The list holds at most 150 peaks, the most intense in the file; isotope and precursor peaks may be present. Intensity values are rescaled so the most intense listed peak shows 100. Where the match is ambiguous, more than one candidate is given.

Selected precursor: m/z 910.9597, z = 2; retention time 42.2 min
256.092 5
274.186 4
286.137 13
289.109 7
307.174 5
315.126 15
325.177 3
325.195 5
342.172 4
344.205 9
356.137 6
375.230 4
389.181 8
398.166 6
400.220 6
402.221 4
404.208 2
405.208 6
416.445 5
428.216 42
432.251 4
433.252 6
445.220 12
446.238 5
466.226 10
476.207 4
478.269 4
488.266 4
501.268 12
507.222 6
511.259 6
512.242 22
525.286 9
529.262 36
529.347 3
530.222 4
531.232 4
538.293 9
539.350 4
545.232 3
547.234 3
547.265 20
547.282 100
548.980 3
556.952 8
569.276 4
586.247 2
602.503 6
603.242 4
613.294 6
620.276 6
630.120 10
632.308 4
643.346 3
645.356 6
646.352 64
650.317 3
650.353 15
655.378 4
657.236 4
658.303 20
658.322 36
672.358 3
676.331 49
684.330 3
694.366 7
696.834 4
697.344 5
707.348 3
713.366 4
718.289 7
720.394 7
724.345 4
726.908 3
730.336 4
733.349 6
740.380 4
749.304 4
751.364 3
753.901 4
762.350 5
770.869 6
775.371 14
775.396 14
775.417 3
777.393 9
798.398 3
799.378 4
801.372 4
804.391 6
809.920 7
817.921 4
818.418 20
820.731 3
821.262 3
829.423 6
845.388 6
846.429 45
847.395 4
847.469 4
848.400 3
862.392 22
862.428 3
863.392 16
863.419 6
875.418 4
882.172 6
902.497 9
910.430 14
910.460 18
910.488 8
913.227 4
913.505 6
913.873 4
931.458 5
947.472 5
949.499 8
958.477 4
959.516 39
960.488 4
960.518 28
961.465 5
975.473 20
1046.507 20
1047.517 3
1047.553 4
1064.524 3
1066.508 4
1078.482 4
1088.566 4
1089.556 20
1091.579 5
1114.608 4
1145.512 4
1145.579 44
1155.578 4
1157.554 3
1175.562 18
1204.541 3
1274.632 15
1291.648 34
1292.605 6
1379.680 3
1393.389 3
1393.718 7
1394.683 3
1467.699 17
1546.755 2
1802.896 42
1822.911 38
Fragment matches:
  274.19 y(2)
  375.23 y(3)
  432.25 y(4)
  547.28 y(5)
  646.35 y(6)
  775.40 y(7)
  846.43 y(8)
  959.52 y(9)
  1088.57 y(10)
  1145.58 y(11)
  1393.72 y(13)
  697.34 y(13)++
  753.90 y(14)++
  817.92 y(15)++
  315.13 b(3)
  428.22 b(4)
  529.26 b(5)
  676.33 b(6)
  733.35 b(7)
  862.39 b(8)
  975.47 b(9)
  1046.51 b(10)
  1175.56 b(11)
  1274.63 b(12)
  511.26 b(5)-H2O
  512.24 b(5)-NH3
  658.32 b(6)-H2O
  1157.55 b(11)-H2O
  400.22 a(4)
  501.27 a(5)
  863.39 b(8) isotope
  960.52 y(9) isotope
  1047.52 b(10) isotope
Candidate: GEQITFGELAEVN[+0.9840]GTVR, probability 95%
Calculated mass: 1819.8952 Da
Matched intensity: 48%
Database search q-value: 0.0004
Protein match: Protein translocase subunit SecD (secD, A0A0H3C9Q4)
Location: 84-100
Observed mass: 1819.905 Da
Order not shown by the fragments: G1-E2, V16-R17

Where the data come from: Taxon: Caulobacter vibrioides NA1000. Recorded for this sample: strain: NA1000; medium: PYE. The proteins had been digested by trypsin. Source instrument: timsTOF Pro.